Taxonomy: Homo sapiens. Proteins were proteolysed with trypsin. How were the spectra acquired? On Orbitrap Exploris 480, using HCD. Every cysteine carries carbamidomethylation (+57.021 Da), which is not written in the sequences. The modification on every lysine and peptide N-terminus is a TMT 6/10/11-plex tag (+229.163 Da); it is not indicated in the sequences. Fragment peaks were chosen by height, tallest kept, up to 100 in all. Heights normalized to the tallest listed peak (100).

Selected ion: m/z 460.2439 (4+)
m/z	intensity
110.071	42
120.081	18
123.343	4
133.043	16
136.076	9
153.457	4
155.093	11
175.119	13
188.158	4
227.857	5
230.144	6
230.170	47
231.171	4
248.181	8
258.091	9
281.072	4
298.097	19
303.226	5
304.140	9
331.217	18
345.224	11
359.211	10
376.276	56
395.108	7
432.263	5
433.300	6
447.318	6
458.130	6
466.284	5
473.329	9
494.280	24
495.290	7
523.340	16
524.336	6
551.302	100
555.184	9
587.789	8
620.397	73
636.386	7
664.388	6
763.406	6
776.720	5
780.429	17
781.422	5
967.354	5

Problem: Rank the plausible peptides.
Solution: TYGLPCHCPFK
Reliability: confident
Not ruled out: nothing close

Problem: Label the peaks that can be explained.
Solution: 376.276 = y1 | 523.340 = y2 | 620.397 = y3 | 780.429 = y4 | 587.789 = y7^2+ | 331.217 = b1 | 494.280 = b2 | 551.302 = b3 | 664.388 = b4 | 763.406 = y4-NH3 | 303.226 = a1 | 466.284 = a2 | 258.091 = int(PC) | 298.097 = int(CH) | 458.130 = int(CHC) | 555.184 = int(PCHC) | 110.071 = H immonium | 120.081 = F immonium | 133.043 = C(cam) immonium | 136.076 = Y immonium | 230.170 = whole tag

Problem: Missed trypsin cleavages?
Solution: No.

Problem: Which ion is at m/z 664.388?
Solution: m/z 664.388 is assigned as b4, that is, the first 4 residues (TYGL), charge 1+.